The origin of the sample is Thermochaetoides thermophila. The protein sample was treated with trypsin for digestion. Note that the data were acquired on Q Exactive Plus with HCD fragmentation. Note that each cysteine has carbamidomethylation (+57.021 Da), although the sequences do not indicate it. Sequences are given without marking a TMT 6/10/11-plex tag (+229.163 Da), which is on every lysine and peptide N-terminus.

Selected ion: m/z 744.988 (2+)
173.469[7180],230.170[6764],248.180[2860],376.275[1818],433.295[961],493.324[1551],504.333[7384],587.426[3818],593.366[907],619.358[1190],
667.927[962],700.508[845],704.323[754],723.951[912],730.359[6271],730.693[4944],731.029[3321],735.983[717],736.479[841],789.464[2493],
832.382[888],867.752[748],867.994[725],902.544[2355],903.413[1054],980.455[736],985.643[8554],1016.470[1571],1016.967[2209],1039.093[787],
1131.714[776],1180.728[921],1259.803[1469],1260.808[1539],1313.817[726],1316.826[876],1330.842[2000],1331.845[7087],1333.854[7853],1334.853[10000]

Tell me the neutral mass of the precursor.
(m/z − 1.00728) × 2 = 1487.961 Da.

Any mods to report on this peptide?
Negative.

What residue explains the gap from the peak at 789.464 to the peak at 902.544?
The peaks are 113.080 apart, matching leucine or isoleucine (L/I) with residue mass 113.084.

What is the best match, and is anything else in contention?
KIGIDQK (98%)

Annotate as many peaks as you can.
985.643 b(5); 504.333 y(2); 230.170 whole tag; 587.426 b(1); 789.464 y(5); 902.544 y(6); 376.275 y(1); 493.324 b(5)(2+); 619.358 y(3); 700.508 b(2); 736.479 parent-NH3(2+); 735.983 parent-H2O(2+)

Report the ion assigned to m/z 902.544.
m/z 902.544 represents y(6), namely the last 6 residues (IGIDQK), charge 1+.

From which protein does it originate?
glycine--tRNA ligase (CTHT_0023340, G0S4S3, Chaetomium thermophilum), residues 343 to 349.

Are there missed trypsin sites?
1 found, after K1.

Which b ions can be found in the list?
b1, b2 and b5.